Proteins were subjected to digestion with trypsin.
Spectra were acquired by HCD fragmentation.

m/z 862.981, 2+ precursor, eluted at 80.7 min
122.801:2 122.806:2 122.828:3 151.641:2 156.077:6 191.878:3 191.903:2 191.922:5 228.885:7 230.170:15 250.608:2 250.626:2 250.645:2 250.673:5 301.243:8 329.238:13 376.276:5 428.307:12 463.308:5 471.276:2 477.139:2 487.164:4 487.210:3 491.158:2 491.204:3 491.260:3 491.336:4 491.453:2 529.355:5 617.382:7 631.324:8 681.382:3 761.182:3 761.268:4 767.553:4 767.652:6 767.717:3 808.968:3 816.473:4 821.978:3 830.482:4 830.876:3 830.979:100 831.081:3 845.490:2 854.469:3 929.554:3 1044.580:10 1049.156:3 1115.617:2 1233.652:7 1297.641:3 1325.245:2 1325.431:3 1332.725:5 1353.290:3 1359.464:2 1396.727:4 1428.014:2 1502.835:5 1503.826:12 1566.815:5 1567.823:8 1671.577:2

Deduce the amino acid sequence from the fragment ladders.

The neutral mass of the precursor (m/z 862.981, 2+) is 1723.947 Da.

y ions: C-terminus first, starting mass water plus a proton (19.018):
y1 376.276: +357.258 = K(+229.16)
y2 463.308: +87.032 = S
y4 681.382: +218.074 = a gap that fits A + M(+15.99), or M + S (order open)
y? 1297.641: +616.259 = an unassigned stretch
y? 1396.727: +99.086 = V
From the final y ion to the full peptide (MH+): 328.23 = V with the terminal +229.16

We read the b series from the N-terminus, starting from a proton (1.007):
b1 329.238: +328.231 = V with the terminal +229.16
b2 428.307: +99.069 = V
b3 529.355: +101.048 = T
b? 816.473: +287.118 = a gap that fits T + W (order open)
b? 929.554: +113.081 = L/I
b? 1044.580: +115.026 = D
b? 1115.617: +71.037 = A
Gap from the last b ion to MH+ - H2O: 591.33 = an unassigned stretch

b 1115.617 plus y 463.308 differs from the neutral mass plus two protons by 147.04 = M(+15.99)

From these steps alone: (+229.16)-VVT[287.118]LDAM(+15.99)SK(+229.16). L = Leu or Ile.

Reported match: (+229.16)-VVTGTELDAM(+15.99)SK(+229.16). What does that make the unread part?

The gap of 287.118 is GTE, calculated 287.112.
Calculated mass 1723.943 Da; observed 1723.947 Da.

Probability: 99%
Assigned peaks: 230.170 is intact tag, 301.243 is a1, 329.238 is b1, 376.276 is y1, 428.307 is b2, 463.308 is y2, 529.355 is b3, 617.382 is y4-CH4SO, 681.382 is y4, 816.473 is b6, 830.979 is precursor-CH4SO++, 845.490 is y6-CH4SO, 854.469 is precursor-NH3++, 929.554 is b7, 1044.580 is b8, 1115.617 is b9, 1233.652 is y10-CH4SO, 1297.641 is y10, 1332.725 is y11-CH4SO, 1396.727 is y11